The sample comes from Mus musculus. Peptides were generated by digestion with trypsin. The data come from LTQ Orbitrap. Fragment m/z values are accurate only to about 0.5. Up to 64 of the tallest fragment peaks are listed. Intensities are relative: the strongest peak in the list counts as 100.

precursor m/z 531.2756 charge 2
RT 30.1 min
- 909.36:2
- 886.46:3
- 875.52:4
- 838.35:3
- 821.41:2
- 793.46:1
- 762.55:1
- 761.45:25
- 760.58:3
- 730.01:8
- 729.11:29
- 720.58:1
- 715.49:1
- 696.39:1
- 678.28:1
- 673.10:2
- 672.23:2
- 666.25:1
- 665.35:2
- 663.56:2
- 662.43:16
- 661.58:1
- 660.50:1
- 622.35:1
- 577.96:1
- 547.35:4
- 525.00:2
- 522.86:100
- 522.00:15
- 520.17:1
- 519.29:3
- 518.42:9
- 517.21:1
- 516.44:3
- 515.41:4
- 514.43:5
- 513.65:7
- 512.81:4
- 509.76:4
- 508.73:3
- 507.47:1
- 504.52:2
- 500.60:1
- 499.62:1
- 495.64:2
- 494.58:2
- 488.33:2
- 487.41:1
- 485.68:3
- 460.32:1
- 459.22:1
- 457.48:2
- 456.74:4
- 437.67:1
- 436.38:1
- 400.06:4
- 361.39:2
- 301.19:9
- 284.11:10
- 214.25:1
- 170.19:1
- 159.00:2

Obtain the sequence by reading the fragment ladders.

With m/z 531.2756 and charge 2+, the precursor has a neutral mass of 1060.537 Da.

Take water plus a proton (19.018) as the start and read the y series from the C-terminus:
y 547.35: +528.33 = an open gap
y 662.43: +115.08 = D
y 761.45: +99.02 = V
y 875.52: +114.07 = N
Whole peptide (MH+) minus the last y ion: 186.02 = W

Series: b; read from: N-terminus; start: a proton (1.007):
b2 301.19: +300.18 = a mass that would fit H + Y, or N + W
b 838.35: +537.16 = an open gap
b 909.36: +71.01 = A
From: last b ion; to: whole peptide (MH+ - H2O); difference: 134.17 = an open gap

b 838.35 plus y 547.35 differs from the neutral mass plus two protons by 323.15 = a mass that would fit C(+57.02) + Y, or H + W

The steps fix WNVD[gap 323.15]A[gap 134.17], where a mass stands for residues that they leave open.

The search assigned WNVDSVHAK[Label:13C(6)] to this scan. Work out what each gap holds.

323.15: SVH, 323.159 by calculation
134.17: K[Label:13C(6)], 134.115 by calculation
Peptide mass: 1060.540 Da (calculated).

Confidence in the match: 99%
Peak annotations: y7 761.45, y6 662.43, precursor-H2O²⁺ 522.00, b2-NH3 284.11, b2 301.19, y5 547.35, y8 875.52, b7 838.35, b8 909.36, b7-NH3 821.41, y6 isotope 663.56, y7 isotope 762.55